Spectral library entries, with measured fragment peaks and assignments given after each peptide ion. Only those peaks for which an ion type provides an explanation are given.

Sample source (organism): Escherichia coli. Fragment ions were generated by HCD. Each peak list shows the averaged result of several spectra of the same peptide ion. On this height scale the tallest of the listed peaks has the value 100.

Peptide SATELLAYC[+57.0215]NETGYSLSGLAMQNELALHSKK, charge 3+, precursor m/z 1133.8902
-----
mz 242.114, RelativeIntensity 32, annotation b3-H2O
mz 260.125, RelativeIntensity 22, annotation b3
mz 344.182, RelativeIntensity 38, annotation int. TEL
mz 362.241, RelativeIntensity 32, annotation y3
mz 371.155, RelativeIntensity 81, annotation b4-H2O
mz 389.167, RelativeIntensity 53, annotation b4
mz 474.257, RelativeIntensity 29, annotation a5
mz 484.239, RelativeIntensity 85, annotation b5-H2O
mz 499.301, RelativeIntensity 51, annotation y4
mz 502.251, RelativeIntensity 68, annotation b5
mz 597.325, RelativeIntensity 47, annotation b6-H2O
mz 612.385, RelativeIntensity 28, annotation y5
mz 615.337, RelativeIntensity 32, annotation b6
mz 668.362, RelativeIntensity 33, annotation b7-H2O
mz 683.424, RelativeIntensity 35, annotation y6
mz 686.375, RelativeIntensity 33, annotation b7
mz 1024.040, RelativeIntensity 20, annotation y19(2+)
mz 1039.587, RelativeIntensity 30, annotation y9
mz 1074.564, RelativeIntensity 35, annotation y20(2+)
mz 1167.657, RelativeIntensity 25, annotation y10
mz 1196.108, RelativeIntensity 29, annotation y22(2+)
mz 1267.609, RelativeIntensity 27, annotation y23-NH3(2+)
mz 1276.120, RelativeIntensity 64, annotation y23(2+)
mz 1298.690, RelativeIntensity 43, annotation y11
mz 1349.144, RelativeIntensity 24, annotation y24-NH3(2+)
mz 1357.656, RelativeIntensity 90, annotation y24(2+)
mz 1369.728, RelativeIntensity 53, annotation y12
mz 1384.660, RelativeIntensity 30, annotation y25-NH3(2+)
mz 1393.183, RelativeIntensity 100, annotation y25(2+)
mz 1449.716, RelativeIntensity 51, annotation y26(2+)
mz 1539.832, RelativeIntensity 39, annotation y14
mz 1626.865, RelativeIntensity 55, annotation y15
mz 1739.939, RelativeIntensity 20, annotation y16
mz 1826.988, RelativeIntensity 38, annotation y17
-----
Confidence: 0.99

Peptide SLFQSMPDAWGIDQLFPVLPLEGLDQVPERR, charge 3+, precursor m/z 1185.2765
-----
mz 120.081, RelativeIntensity 100, annotation imm(F)
mz 173.129, RelativeIntensity 43, annotation a2
mz 175.119, RelativeIntensity 30, annotation y1
mz 198.088, RelativeIntensity 12, annotation int. QS-H2O
mz 199.107, RelativeIntensity 12, annotation int. PE-CO
mz 201.124, RelativeIntensity 40, annotation b2
mz 216.098, RelativeIntensity 15, annotation int. QS
mz 227.102, RelativeIntensity 28, annotation int. PE
mz 276.134, RelativeIntensity 32, annotation int. FQ
mz 284.125, RelativeIntensity 8, annotation int. PDA
mz 331.220, RelativeIntensity 12, annotation y2
mz 345.154, RelativeIntensity 15, annotation int. FQS-H2O
mz 348.191, RelativeIntensity 8, annotation b3
mz 363.167, RelativeIntensity 13, annotation int. FQS
mz 392.725, RelativeIntensity 6, annotation y6(2+)
mz 470.203, RelativeIntensity 6, annotation int. PDAW
mz 476.251, RelativeIntensity 6, annotation b4
mz 535.289, RelativeIntensity 8, annotation y9(2+)
mz 545.272, RelativeIntensity 10, annotation b5-H2O
mz 557.318, RelativeIntensity 5, annotation y4
mz 563.282, RelativeIntensity 9, annotation b5
mz 704.882, RelativeIntensity 25, annotation y12(2+)
mz 761.420, RelativeIntensity 8, annotation y13(2+)
mz 784.443, RelativeIntensity 26, annotation y6
mz 859.488, RelativeIntensity 29, annotation y15(2+)
mz 933.018, RelativeIntensity 7, annotation y16(2+)
mz 1044.582, RelativeIntensity 4, annotation y18-H2O(2+)
mz 1045.078, RelativeIntensity 14, annotation y18-NH3(2+)
mz 1053.589, RelativeIntensity 25, annotation y18(2+)
mz 1069.570, RelativeIntensity 6, annotation y9
mz 1196.160, RelativeIntensity 17, annotation y21(2+)
mz 1324.710, RelativeIntensity 19, annotation y23(2+)
mz 1430.752, RelativeIntensity 49, annotation y25(2+)
-----
Confidence: 0.99

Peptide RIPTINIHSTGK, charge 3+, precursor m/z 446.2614
-----
mz 110.072, RelativeIntensity 92, annotation imm(H)
mz 129.102, RelativeIntensity 100, annotation y1-H2O
mz 130.086, RelativeIntensity 34, annotation y1-NH3
mz 147.113, RelativeIntensity 43, annotation y1
mz 175.119, RelativeIntensity 61, annotation b3-H2O(2+)
mz 204.134, RelativeIntensity 14, annotation y2
mz 265.139, RelativeIntensity 19, annotation y5(2+)
mz 270.192, RelativeIntensity 20, annotation b2
mz 305.181, RelativeIntensity 16, annotation y3
mz 392.214, RelativeIntensity 38, annotation y4
mz 450.281, RelativeIntensity 17, annotation b4-H2O
mz 468.292, RelativeIntensity 71, annotation b4
mz 529.272, RelativeIntensity 36, annotation y5
mz 581.377, RelativeIntensity 22, annotation b5
mz 695.420, RelativeIntensity 46, annotation b6
mz 756.400, RelativeIntensity 23, annotation y7
mz 780.512, RelativeIntensity 21, annotation a7
mz 808.504, RelativeIntensity 21, annotation b7
-----
Confidence: 0.99